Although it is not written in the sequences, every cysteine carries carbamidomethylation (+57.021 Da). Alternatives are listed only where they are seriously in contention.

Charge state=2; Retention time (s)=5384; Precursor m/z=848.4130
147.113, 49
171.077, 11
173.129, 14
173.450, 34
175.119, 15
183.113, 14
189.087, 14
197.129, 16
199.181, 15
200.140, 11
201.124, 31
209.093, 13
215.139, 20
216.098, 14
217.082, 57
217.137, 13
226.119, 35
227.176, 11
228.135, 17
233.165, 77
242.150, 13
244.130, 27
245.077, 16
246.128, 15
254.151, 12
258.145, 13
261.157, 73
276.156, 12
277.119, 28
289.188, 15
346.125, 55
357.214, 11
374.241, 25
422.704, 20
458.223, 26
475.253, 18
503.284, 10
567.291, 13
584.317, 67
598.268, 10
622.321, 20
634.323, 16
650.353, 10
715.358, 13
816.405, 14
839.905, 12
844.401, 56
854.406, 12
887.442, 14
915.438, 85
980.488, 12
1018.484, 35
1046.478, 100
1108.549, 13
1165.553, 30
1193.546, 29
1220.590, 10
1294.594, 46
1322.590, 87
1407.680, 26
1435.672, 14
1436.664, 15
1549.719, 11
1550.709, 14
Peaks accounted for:
1046.48 → b(10)
1322.59 → b(12)
915.44 → b(9)
261.16 → y(2)
584.32 → b(6)
844.40 → b(8)
147.11 → y(1)
1294.59 → a(12)
1018.48 → a(10)
1165.55 → a(11)
1193.55 → b(11)
277.12 → FE internal
244.13 → y(2)-17
458.22 → b(9)(2+)
1407.68 → a(13)
374.24 → y(3)
422.70 → b(8)(2+)
228.14 → LN internal
1435.67 → b(13)
887.44 → a(9)
816.41 → a(8)
715.36 → b(7)
567.29 → b(6)-17
839.91 → p-17(2+)
200.14 → LN-28 internal
357.21 → y(3)-17
1549.72 → b(14)
503.28 → y(4)
650.35 → y(5)
Ranking:
#1 RIAAGDMEAMFELNK	99%
Formula: C72H118N20O23S2
Error: -0.3 ppm
Intensity explained: 58%
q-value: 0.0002
Protein match: Small ribosomal subunit protein uS14 (rpsN, Q8RIG9)
Protein positions: 30-44
Residues whose order the peaks leave open: R1-D6
Likely co-fragmented peptide: FITDTDEQINMIEK (2+), giving y(2) 276.16, y(5) 634.32, y(10) 1220.59, y(12) 1436.66, b(13) 1550.71

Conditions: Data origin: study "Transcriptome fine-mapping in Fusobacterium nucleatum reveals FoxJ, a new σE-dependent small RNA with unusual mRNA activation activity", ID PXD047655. The sample was obtained from Fusobacterium nucleatum subsp. nucleatum ATCC 23726. The sample: strain: ATCC 23726; material: cells; genome: NZ_CP028109.1. The protease here was trypsin. Data were collected with HCD fragmentation on Orbitrap Fusion.